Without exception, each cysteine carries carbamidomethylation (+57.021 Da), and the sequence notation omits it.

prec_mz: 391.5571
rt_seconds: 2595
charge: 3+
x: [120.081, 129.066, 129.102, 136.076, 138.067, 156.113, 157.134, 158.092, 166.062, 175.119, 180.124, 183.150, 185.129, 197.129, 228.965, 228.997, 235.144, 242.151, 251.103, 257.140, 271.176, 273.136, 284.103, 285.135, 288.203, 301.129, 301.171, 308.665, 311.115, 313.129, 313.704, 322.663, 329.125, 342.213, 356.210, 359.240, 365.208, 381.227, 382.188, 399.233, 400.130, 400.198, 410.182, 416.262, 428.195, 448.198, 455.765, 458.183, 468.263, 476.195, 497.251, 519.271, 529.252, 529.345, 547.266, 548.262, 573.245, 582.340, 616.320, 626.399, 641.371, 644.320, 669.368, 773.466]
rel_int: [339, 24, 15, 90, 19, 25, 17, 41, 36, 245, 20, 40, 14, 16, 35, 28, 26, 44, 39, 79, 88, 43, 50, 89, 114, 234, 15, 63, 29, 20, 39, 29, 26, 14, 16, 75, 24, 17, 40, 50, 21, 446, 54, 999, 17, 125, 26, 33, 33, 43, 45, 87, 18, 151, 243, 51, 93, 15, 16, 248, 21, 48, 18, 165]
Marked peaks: 120.081 F immonium; 129.066 internal-GA; 136.076 Y immonium; 157.134 internal-AL-CO; 158.092 y1-NH3; 175.119 y1; 180.124 y3^2+; 185.129 internal-AL; 235.144 a2; 242.151 internal-LGA; 257.140 internal-HF-CO; 271.176 y2-NH3; 273.136 internal-YH-CO; 285.135 internal-HF; 288.203 y2; 301.129 internal-YH; 313.704 y6^2+; 322.663 b5^2+; 342.213 y3-NH3; 359.240 y3; 382.188 b3-H2O; 399.233 y4-NH3; 400.198 b3; 416.262 y4; 448.198 internal-YHF; 455.765 y8^2+; 519.271 a4; 529.252 b4-H2O; 529.345 y5; 547.266 b4; 616.320 a5; 626.399 y6; 644.320 b5; 773.466 y7
Potential peptides:
  VYHFPLGALR (prob. 0.99)
Monoisotopic mass: 1171.6502 Da | Error: -0.6 ppm | Bonds covered: 8 of 9 | Precursor neutral mass: 1171.649 Da | Residues the ladder does not order: V1-Y2

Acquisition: Conditions of this sample: organism: Metallosphaera javensis; material: whole cells; treatment: none (host monoculture). The enzyme used for digestion was trypsin. Spectra were recorded on Orbitrap Exploris 480 using HCD fragmentation.